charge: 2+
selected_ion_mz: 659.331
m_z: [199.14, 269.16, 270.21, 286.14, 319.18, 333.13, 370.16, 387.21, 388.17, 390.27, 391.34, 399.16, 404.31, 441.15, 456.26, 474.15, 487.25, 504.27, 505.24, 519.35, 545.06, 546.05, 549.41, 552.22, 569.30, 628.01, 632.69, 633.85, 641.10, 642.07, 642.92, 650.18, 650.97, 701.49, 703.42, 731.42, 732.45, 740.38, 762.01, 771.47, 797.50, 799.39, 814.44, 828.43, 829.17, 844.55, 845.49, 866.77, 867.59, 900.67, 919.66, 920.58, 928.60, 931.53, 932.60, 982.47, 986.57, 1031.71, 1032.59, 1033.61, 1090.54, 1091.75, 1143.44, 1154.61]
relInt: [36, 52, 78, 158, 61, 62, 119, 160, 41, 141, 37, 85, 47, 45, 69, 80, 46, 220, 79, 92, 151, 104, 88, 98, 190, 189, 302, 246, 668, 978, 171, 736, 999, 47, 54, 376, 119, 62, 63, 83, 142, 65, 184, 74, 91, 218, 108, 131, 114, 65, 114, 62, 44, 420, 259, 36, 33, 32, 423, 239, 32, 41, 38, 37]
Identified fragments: {"269.16": "b2-NH3", "286.14": "b2", "333.13": "y2", "370.16": "b3-NH3", "387.21": "b3", "388.17": "b3 M+1", "390.27": "y3", "391.34": "y3 M+1", "456.26": "b4-H2O", "474.15": "b4", "487.25": "y4-NH3", "504.27": "y4", "505.24": "y4 M+1", "569.30": "b5-H2O", "650.18": "parent-H2O²⁺", "701.49": "b6", "731.42": "y6", "732.45": "y6 M+1", "797.50": "b7-NH3", "814.44": "b7", "844.55": "y7", "845.49": "y7 M+1", "928.60": "b8", "931.53": "y8", "932.60": "y8 M+1", "1032.59": "y9", "1033.61": "y9 M+1", "1154.61": "b10-NH3"}
Peptide call: [Carbamidomethyl]-NNTSLNINGWK
Confidence: weak, 60%
Runners-up: none

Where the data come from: The origin of the sample is Saccharomyces cerevisiae. Recorded for this sample: material: Snf2-GFP affinity purification; extract: GFP nanobody pull-down, in-gel trypsin digest. Digest: trypsin. MS used: Orbitrap Fusion. MS2 resolution: low (0.5 m/z tolerance).